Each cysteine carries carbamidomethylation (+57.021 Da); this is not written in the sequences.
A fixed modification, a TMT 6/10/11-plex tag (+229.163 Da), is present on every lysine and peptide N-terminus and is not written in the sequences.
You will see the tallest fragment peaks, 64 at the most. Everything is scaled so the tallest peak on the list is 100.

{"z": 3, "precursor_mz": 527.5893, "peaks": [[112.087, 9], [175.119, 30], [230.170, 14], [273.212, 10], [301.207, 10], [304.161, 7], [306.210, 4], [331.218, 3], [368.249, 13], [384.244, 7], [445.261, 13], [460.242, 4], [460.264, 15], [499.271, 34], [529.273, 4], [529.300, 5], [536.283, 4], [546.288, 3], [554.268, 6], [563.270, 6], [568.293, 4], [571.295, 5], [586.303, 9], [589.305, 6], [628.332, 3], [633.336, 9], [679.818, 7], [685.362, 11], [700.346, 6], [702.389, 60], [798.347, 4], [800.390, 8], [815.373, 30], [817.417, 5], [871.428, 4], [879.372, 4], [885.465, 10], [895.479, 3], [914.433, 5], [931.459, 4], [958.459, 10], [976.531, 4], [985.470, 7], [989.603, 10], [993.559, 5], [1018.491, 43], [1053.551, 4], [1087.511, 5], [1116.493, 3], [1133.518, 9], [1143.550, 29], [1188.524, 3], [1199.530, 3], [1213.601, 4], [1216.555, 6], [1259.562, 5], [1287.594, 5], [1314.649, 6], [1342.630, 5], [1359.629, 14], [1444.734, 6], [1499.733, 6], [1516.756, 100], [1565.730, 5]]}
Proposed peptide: AM(ox)DSNDIERER, 0.70 or AM(ox)DSNDLERER, 0.25
Mass alone cannot separate the I and L versions.
What each peak is for the first candidate:
175.119 y1
304.161 y2
460.264 y3
589.305 y4
702.389 y5
817.417 y6
931.459 y7
1018.491 y8
1133.518 y9
301.207 b1
563.270 b3
879.372 b6
571.295 y4-H2O
685.362 y5-NH3
800.390 y6-NH3
914.433 y7-NH3
1116.493 y9-NH3
1216.555 y10-CH4SO
384.244 b2-CH4SO
499.271 b3-CH4SO
586.303 b4-CH4SO
700.346 b5-CH4SO
815.373 b6-CH4SO
1213.601 b9-CH4SO
273.212 a1
112.087 imm. R-NH3
230.170 whole tag

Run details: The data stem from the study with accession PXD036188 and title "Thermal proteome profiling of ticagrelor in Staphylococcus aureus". Species sampled: Staphylococcus aureus. Two-dimensional thermal proteome profiling (temperature and ticagrelor concentration) was used to find proteins whose stability or abundance changes when Staphylococcus aureus lysate or live cells are exposed to the antiplatelet drug ticagrelor. This was part of a study of drug combinations in Gram-positive bacteria, where ticagrelor synergised with cationic antibiotics. The sample: tmt mix: ticagrelor doses and temperatures (2D thermal proteome profiling). Protein digestion was performed with trypsin. Measured on Q Exactive.